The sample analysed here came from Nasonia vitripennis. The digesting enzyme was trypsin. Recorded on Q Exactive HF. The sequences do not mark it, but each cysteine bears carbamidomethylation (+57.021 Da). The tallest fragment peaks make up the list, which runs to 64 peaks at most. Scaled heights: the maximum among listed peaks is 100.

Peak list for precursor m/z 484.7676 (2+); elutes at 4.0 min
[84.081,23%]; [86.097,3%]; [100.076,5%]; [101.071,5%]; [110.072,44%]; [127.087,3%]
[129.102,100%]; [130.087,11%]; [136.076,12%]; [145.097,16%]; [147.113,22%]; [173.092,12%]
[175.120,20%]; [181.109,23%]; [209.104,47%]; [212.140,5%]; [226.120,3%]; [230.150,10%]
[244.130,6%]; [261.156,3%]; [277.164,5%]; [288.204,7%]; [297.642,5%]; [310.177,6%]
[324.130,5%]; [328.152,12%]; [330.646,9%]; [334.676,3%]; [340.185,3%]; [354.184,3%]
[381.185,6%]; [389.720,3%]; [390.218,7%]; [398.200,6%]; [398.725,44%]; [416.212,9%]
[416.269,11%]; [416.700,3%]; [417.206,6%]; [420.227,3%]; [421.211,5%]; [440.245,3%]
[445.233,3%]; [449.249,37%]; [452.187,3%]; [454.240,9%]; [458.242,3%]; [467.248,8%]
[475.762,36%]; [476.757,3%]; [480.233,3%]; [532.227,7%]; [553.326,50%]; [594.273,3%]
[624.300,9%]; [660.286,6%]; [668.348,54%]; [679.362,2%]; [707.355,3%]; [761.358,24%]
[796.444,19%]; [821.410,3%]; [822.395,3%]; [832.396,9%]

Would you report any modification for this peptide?
The answer is no.

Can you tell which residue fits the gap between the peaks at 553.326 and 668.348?
Gap of 115.022 observed, consistent with residue mass 115.027 for aspartate (D).

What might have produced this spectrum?
* ATKDHQIR (prob. 99%)

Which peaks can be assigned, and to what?
175.12 y1, 288.20 y2, 553.33 y4, 277.16 y4²⁺, 668.35 y5, 334.68 y5²⁺, 796.44 y6, 398.73 y6²⁺, 449.25 y7²⁺, 173.09 b2, 416.21 b4, 389.72 y6-H2O²⁺, 440.25 y7-H2O²⁺, 398.20 b4-H2O, 145.10 a2, 475.76 precursor-H2O²⁺, 212.14 TK-H2O internal, 230.15 TK internal, 244.13 KD internal, 381.19 KDH internal, 84.08 K-NH3 immonium, 86.10 L/I immonium, 101.07 Q immonium, 110.07 H immonium
Another precursor seems to contribute: HAHADQYK (2+, m/z 485.23): 147.11 y1, 209.10 b2, 310.18 y2, 532.23 b5, 624.30 y5, 660.29 b6, 761.36 y6, 832.40 y7